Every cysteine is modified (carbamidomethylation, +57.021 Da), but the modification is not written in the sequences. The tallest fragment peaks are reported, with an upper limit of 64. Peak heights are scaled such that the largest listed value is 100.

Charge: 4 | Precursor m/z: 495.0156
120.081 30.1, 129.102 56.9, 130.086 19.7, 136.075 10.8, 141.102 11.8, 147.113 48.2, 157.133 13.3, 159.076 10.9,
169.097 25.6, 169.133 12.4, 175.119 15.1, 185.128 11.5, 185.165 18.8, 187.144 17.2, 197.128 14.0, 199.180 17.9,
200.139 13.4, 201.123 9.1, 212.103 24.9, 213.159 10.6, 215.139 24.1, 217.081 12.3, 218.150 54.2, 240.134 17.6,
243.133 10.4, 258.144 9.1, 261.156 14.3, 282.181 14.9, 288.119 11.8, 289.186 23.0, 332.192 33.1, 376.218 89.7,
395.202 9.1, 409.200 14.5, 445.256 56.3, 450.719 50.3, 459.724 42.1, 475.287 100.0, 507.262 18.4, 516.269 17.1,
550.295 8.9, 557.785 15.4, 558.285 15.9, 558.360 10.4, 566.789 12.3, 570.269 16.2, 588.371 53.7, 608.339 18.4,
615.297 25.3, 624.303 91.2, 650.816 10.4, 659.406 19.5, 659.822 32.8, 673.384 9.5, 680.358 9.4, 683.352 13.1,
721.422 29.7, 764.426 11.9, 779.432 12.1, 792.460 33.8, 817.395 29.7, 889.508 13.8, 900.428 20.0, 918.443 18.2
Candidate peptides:
  LESHHNVTITDAALVSAAK, 99%
Modified residues: none
Molecular formula: C85H141N25O29
Monoisotopic mass: 1976.0327 Da
Matched intensity: 68%
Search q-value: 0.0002
Neutral mass: 1976.033 Da
Residues the ladder does not order: L1-E2, S3-V7
Fragment ions: 147.113 [y(1)] | 218.150 [y(2)] | 289.186 [y(3)] | 376.218 [y(4)] | 475.287 [y(5)] | 588.371 [y(6)] | 659.406 [y(7)] | 243.133 [b(2)] | 817.395 [b(7)] | 409.200 [b(7)^2+] | 918.443 [b(8)] | 459.724 [b(8)^2+] | 516.269 [b(9)^2+] | 566.789 [b(10)^2+] | 624.303 [b(11)^2+] | 659.822 [b(12)^2+] | 129.102 [y(1)-H2O] | 130.086 [y(1)-NH3] | 200.139 [y(2)-H2O] | 201.123 [y(2)-NH3] | 900.428 [b(8)-H2O] | 450.719 [b(8)-H2O^2+] | 507.262 [b(9)-H2O^2+] | 557.785 [b(10)-H2O^2+] | 615.297 [b(11)-H2O^2+] | 650.816 [b(12)-H2O^2+] | 215.139 [a(2)] | 157.133 [internal-AL-CO] | 159.076 [internal-SA] | 185.128 [internal-AL] | 185.165 [internal-LV-CO] | 213.159 [internal-LV] | 217.081 [internal-ES] | 240.134 [internal-VSA-H2O] | 258.144 [internal-VSA] | 288.119 [internal-TDA] | 558.285 [b(10)-H2O^2+ isotope]

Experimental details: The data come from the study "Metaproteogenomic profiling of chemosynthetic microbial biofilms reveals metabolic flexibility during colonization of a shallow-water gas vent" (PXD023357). Conditions of this sample: organism: microbial mat metagenome (Epsilon- and Gammaproteobacteria); material: filamentous microbial biofilm; setting: shallow-water marine gas vent, about 3 m depth; extract: total protein, Laemmli buffer and urea, in-gel trypsin digest; method: label-free nanoLC-MS/MS, C18, Q Exactive HF, data-dependent acquisition. The protease here was trypsin.